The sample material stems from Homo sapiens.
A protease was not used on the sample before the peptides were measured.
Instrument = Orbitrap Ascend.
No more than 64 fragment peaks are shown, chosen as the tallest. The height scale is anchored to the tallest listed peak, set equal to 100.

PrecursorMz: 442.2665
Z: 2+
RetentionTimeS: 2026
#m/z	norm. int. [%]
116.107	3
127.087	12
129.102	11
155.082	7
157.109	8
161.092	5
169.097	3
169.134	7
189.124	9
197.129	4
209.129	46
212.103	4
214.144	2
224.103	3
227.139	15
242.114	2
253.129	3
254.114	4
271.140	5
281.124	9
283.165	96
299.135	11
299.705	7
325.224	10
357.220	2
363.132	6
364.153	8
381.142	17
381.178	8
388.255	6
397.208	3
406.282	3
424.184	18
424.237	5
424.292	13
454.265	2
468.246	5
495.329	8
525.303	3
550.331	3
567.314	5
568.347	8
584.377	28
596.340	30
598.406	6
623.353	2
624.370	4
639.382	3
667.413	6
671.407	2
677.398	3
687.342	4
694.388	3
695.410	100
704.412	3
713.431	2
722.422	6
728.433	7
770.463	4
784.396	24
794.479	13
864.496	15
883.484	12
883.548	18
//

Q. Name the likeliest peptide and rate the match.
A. KPVEAAVVA (confident, 99%)

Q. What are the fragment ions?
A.
mz,ion
695.410,b7
209.129,b2-NH3
596.340,b6
794.479,b8
325.224,b3
189.124,y2
568.347,a6
667.413,a7
468.246,int PVEAA
567.314,int PVEAAV
677.398,b7-H2O
397.208,int PVEA
525.303,b5
454.265,b4
Likely interfering peptide: GPGSPVKVAA [z=2] - b2 155.082, y2 161.092, b3 212.103, b4 299.135, y4 388.255, y6 584.377, b7 623.353, y7 671.407, b8 722.422, y8 728.433